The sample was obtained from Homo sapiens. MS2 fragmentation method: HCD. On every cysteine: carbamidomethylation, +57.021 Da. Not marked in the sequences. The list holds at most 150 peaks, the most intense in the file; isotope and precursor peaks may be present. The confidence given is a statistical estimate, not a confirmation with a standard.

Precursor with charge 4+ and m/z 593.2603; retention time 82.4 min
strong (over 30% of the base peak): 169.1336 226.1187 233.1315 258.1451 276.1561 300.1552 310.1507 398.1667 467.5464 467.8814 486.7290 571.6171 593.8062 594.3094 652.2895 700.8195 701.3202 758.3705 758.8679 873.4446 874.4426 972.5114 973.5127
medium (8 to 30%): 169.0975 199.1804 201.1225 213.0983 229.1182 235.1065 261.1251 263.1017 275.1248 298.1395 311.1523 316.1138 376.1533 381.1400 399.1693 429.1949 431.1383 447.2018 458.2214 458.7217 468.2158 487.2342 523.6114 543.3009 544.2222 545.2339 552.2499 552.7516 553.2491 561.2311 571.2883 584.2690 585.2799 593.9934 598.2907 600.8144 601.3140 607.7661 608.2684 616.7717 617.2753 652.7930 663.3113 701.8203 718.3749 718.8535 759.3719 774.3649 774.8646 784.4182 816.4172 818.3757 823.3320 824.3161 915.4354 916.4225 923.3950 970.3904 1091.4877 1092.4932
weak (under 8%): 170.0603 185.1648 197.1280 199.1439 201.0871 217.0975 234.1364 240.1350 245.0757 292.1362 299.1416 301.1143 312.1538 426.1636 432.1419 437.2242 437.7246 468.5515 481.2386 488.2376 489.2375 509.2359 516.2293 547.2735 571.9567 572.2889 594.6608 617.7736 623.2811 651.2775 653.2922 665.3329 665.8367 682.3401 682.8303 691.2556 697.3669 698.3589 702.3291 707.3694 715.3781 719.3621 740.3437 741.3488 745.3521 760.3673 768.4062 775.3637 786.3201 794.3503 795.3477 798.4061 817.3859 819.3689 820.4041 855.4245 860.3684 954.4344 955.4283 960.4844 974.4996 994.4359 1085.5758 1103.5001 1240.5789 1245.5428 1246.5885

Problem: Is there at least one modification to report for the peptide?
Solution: No modification to report.

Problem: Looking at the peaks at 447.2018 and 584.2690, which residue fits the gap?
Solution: The separation is 137.0672, consistent with histidine (H) at residue mass 137.0589.

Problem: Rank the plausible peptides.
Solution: FDYPQGDFPAEMGPPHHHPGH, 99%

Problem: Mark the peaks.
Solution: 310.1507: y3, 398.1667: a3, 700.8195: y13^2+, 701.3202: y13^2+ M+1, 467.8814: y13^3+ M+1, 467.5464: y13^3+, 486.7290: y9^2+, 652.2895: y12^2+, 652.7930: y12^2+ M+1, 298.1395: internal-PAE, 701.8203: y13^2+ M+2, 823.3320: b7, 552.2499: y10^2+, 616.7717: y11^2+, 818.3757: y7, 263.1017: b2, 458.2214: y8^2+, 915.4354: y8, 468.2158: y13^3+ M+2, 552.7516: y10^2+ M+1, 774.3649: y14^2+, 545.2339: internal-PQGDF, 774.8646: y14^2+ M+1, 213.0983: y2, 970.3904: b8, 399.1693: a3 M+1, 487.2342: y9^2+ M+1, 447.2018: y4, 607.7661: y11-18^2+, 663.3113: internal-PHHHPG, 458.7217: y8^2+ M+1, 311.1523: y3 M+1, 608.2684: y11-18^2+ M+1, 235.1065: a2, 617.2753: y11^2+ M+1, 584.2690: y5, 553.2491: y10^2+ M+2, 617.7736: y11^2+ M+2, 1103.5001: y10, 651.2775: b5, 653.2922: y12^2+ M+2, 623.2811: a5, 509.2359: internal-PHHH, 301.1143: internal-QGD, 860.3684: y16^2+, 312.1538: y3 M+2, 299.1416: internal-PAE M+1, 468.5515: y13^3+ M+3, 426.1636: b3, 775.3637: y14^2+ M+2

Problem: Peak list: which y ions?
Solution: y2, y3, y4, y5, y7, y8, y9, y10, y11, y12, y13, y14 and y16.

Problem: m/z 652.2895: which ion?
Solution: m/z 652.2895 = y12^2+; the last 12 residues (AEMGPPHHHPGH), charge 2+.

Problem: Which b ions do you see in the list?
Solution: b2, b3, b5, b7 and b8.

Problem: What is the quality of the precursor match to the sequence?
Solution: m/z calculated: 593.2591. Resulting error: +2.0 ppm.